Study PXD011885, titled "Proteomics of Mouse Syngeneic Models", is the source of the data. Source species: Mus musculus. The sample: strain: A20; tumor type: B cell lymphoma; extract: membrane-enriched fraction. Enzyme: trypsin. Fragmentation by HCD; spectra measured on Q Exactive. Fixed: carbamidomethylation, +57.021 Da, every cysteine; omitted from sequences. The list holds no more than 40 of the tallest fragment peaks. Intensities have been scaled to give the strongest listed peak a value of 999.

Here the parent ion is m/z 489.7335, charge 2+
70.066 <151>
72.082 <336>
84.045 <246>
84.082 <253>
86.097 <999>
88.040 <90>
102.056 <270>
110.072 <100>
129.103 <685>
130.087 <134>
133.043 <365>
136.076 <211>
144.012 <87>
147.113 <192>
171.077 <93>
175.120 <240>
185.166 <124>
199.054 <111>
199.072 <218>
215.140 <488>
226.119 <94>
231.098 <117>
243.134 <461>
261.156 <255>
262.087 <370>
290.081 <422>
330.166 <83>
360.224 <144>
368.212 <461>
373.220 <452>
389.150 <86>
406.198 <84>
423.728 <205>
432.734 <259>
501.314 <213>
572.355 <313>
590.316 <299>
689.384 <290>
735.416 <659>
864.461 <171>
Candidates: {"CEVTEVNK": 0.99}
Elemental formula: C39H67N11O16S; Calculated monoisotopic mass: 977.4488 Da; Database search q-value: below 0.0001; Protein: Activator of 90 kDa heat shock protein ATPase homolog 1 (Ahsa1, Q8BK64); Protein positions: 56-63; Taxon: Mus musculus; Neutral mass: 977.452 Da
Identified fragments: 72.082 -> V immonium, 84.045 -> E-H2O immonium, 84.082 -> K-NH3 immonium, 102.056 -> E immonium, 129.103 -> y1-H2O, 130.087 -> y1-NH3, 133.043 -> a1, 147.113 -> y1, 261.156 -> y2, 262.087 -> a2, 290.081 -> b2, 330.166 -> EVT internal, 360.224 -> y3, 389.150 -> b3, 590.316 -> y5, 689.384 -> y6